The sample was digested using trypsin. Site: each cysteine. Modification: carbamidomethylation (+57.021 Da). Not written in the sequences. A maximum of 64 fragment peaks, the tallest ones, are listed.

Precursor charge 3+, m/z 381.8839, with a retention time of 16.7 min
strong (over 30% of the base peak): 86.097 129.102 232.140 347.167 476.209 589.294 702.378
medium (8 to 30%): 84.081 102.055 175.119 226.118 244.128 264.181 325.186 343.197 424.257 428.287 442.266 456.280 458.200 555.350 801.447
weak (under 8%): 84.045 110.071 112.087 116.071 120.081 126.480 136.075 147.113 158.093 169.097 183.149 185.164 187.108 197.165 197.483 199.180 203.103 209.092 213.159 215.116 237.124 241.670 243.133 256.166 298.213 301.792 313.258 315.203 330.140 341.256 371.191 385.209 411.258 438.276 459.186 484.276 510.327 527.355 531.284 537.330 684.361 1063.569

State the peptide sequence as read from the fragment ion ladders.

The precursor is at m/z 381.8839, its charge is 3+, and its neutral mass is 1142.630 Da.

y ions in order from the C-terminus, measured from water plus a proton (19.018):
y1 175.119: +156.101 = R
y2 232.140: +57.021 = G
y3 347.167: +115.027 = maybe D
y4 476.209: +129.042 = E
y5 589.294: +113.085 = L/I
y6 702.378: +113.084 = L/I
y7 801.447: +99.069 = V
What is left from the last y ion to MH+: 342.19 = tentatively R + W, order unknown

Stepping through the b ions from the N-terminus, beginning from a proton (1.007):
b 343.197: +342.190 = tentatively R + W, order unknown
b 442.266: +99.069 = V
b 555.350: +113.084 = L/I

Partial sequence: (342.190 Da)VLLE(115.027 Da)GR. Mass does not tell L from I, so L stands for either.

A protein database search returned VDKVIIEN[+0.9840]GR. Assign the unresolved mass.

Gap 342.190 -> VDK (342.190)
Gap 115.027 -> N[+0.9840] (115.027)
Whole peptide: calculated 1142.630 Da, measured 1142.630.

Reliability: almost certain
Matched peaks:
| m/z | ion |
|---|---|
| 175.119 | y1 |
| 232.140 | y2 |
| 347.167 | y3 |
| 476.209 | y4 |
| 589.294 | y5 |
| 702.378 | y6 |
| 801.447 | y7 |
| 343.197 | b3 |
| 442.266 | b4 |
| 555.350 | b5 |
| 158.093 | y1-17 |
| 215.116 | y2-17 |
| 330.140 | y3-17 |
| 458.200 | y4-18 |
| 459.186 | y4-17 |
| 684.361 | y6-18 |
| 325.186 | b3-18 |
| 424.257 | b4-18 |
| 187.108 | a2 |
| 315.203 | a3 |
| 527.355 | a5 |
| 185.164 | internal VI-28 |
| 213.159 | internal VI |
| 243.133 | internal IE |
| 244.128 | internal DK |
| 341.256 | internal KVI |
| 456.280 | internal DKVI |
| 84.045 | imm. E-18 |
| 84.081 | imm. K-17 |
| 86.097 | imm. L/I |
| 102.055 | imm. E |
| 112.087 | imm. R-17 |